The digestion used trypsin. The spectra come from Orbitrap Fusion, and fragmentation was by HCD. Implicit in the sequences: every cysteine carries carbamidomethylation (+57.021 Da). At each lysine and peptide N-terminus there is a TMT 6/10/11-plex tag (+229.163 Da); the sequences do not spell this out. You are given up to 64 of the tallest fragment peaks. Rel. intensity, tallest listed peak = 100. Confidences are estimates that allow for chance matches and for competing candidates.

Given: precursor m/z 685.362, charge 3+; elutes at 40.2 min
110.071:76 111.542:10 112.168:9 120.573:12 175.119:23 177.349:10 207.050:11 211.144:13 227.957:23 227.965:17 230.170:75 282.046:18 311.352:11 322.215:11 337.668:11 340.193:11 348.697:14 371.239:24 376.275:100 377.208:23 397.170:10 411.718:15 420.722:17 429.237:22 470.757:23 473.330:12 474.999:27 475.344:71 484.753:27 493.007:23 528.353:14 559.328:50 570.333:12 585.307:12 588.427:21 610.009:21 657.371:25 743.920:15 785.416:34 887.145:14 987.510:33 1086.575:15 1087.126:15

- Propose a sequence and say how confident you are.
  ETVHGSQVTTPTSEPVR (prob. 99%)

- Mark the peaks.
  175.119: y(1), 371.239: y(3), 785.416: y(7), 987.510: y(9), 1086.575: y(10), 559.328: b(3), 348.697: b(4)++, 377.208: b(5)++, 420.722: b(6)++, 484.753: b(7)++, 411.718: b(6)-H2O++, 110.071: imm. H, 230.170: intact tag